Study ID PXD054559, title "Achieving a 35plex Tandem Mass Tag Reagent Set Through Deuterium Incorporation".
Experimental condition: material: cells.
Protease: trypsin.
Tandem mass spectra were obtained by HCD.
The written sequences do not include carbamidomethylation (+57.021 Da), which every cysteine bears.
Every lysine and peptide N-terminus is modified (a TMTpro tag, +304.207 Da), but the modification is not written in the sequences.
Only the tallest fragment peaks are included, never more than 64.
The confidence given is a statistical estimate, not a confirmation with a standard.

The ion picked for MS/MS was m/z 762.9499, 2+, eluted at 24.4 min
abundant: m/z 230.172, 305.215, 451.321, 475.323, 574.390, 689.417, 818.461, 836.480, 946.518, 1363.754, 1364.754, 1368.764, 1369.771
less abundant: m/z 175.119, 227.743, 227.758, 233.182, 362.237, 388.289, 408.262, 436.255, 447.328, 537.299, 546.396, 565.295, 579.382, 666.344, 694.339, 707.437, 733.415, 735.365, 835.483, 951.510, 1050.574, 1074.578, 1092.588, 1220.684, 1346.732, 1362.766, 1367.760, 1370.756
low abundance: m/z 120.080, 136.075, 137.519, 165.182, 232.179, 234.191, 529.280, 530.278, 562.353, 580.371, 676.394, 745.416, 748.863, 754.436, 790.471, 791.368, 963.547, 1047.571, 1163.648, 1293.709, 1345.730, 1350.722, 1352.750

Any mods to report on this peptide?
No, there is none to report.

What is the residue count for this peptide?
It contains 8 residues.

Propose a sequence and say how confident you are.
GLVDEQQK
Confidence in the match: 99%
Other possibilities: -

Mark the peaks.
451.321 -> y1; 579.382 -> y2; 707.437 -> y3; 836.480 -> y4; 951.510 -> y5; 1050.574 -> y6; 362.237 -> b1; 475.323 -> b2; 574.390 -> b3; 689.417 -> b4; 818.461 -> b5; 946.518 -> b6; 1074.578 -> b7; 562.353 -> y2-NH3; 447.328 -> a2; 546.396 -> a3; 754.436 -> precursor-NH3²⁺; 305.215 -> tag ion

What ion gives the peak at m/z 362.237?
m/z 362.237 = b1; the first residue (G), charge 1+.

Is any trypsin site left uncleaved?
Missed sites: 0.

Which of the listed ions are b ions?
b1, b2, b3, b4, b5, b6 and b7.

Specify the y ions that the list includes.
y1, y2, y3, y4, y5 and y6.